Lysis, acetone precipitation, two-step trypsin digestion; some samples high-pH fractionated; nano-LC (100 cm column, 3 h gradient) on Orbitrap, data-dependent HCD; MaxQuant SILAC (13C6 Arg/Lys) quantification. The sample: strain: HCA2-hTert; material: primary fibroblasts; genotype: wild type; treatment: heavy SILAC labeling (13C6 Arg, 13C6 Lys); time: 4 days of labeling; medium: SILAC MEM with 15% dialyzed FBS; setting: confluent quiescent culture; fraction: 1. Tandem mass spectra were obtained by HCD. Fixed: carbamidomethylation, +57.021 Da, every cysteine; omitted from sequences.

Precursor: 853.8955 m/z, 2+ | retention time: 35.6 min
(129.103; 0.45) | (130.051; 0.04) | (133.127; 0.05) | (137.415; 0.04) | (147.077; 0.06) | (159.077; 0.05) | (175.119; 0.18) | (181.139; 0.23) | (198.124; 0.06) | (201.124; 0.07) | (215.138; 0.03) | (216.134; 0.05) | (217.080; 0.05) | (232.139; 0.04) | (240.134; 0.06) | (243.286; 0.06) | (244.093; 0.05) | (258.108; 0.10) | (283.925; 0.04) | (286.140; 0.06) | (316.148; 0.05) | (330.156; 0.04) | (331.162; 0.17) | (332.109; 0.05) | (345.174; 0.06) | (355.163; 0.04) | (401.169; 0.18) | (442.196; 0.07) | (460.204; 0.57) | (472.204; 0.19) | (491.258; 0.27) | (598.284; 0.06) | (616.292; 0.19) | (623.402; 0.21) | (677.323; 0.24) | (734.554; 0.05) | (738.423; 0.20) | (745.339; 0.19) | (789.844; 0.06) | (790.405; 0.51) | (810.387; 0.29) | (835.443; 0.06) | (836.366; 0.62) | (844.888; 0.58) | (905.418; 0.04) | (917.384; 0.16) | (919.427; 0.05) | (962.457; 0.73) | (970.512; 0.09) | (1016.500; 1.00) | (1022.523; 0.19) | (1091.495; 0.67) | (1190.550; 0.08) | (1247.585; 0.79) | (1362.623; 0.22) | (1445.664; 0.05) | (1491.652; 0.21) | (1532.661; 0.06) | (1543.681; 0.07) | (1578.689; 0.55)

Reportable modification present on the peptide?
Negative.

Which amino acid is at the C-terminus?
R, that is, arginine.

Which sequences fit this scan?
KSEDGVEGDLGETQSR
ID confidence: 99%

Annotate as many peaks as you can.
175.119 -> y1, 491.258 -> y4, 677.323 -> y6, 790.405 -> y7, 962.457 -> y9, 1091.495 -> y10, 1190.550 -> y11, 1247.585 -> y12, 1362.623 -> y13, 1491.652 -> y14, 1578.689 -> y15, 789.844 -> y15++, 216.134 -> b2, 345.174 -> b3, 460.204 -> b4, 616.292 -> b6, 745.339 -> b7, 917.384 -> b9, 1532.661 -> b15, 198.124 -> b2-H2O, 442.196 -> b4-H2O, 598.284 -> b6-H2O, 844.888 -> prec-H2O++, 217.080 -> int(SE), 286.140 -> int(GVE), 332.109 -> int(SED), 401.169 -> int(EDGV)

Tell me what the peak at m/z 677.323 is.
The ion y6 accounts for m/z 677.323: the last 6 residues (GETQSR), charge 1+.

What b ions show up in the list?
b2, b3, b4, b6, b7, b9 and b15.